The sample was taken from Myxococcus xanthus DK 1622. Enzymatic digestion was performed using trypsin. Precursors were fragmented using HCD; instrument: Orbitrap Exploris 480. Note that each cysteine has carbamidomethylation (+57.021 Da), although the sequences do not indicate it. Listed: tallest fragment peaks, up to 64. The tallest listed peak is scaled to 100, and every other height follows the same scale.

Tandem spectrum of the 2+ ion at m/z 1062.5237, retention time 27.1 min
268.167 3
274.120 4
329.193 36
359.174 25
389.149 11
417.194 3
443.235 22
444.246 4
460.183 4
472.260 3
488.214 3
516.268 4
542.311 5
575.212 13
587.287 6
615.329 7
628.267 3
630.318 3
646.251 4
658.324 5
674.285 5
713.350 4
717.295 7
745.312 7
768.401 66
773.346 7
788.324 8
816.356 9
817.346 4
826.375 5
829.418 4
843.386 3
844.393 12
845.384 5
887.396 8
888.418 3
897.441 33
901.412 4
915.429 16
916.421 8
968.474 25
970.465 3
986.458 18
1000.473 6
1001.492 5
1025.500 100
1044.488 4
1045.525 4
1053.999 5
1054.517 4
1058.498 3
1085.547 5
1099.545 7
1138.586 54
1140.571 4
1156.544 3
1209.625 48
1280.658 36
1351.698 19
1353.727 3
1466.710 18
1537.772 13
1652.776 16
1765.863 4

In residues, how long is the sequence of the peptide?
Residues: 21.

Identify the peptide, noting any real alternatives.
VVCLDADAAALGAEPEVNPGR (secure)

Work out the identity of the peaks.
274.12 int CL | 329.19 y3 | 359.17 b3 | 389.15 int CLD | 443.24 y4 | 460.18 int CLDA | 472.26 b4 | 488.21 int VCLD | 542.31 y5 | 587.29 b5 | 658.32 b6 | 768.40 y7 | 773.35 b7 | 826.38 b8-H2O | 844.39 b8 | 897.44 y8 | 915.43 b9 | 968.47 y9 | 986.46 b10 | 1025.50 y10 | 1054.00 parent-NH3++ | 1099.55 b11 | 1138.59 y11 | 1209.63 y12 | 1280.66 y13 | 1351.70 y14 | 1466.71 y15 | 1537.77 y16 | 1652.78 y17 | 1765.86 y18

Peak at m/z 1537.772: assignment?
You are looking at y16 at m/z 1537.772, which corresponds to the last 16 residues (ADAAALGAEPEVNPGR), charge 1+.

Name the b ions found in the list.
b3, b4, b5, b6, b7, b8, b9, b10 and b11.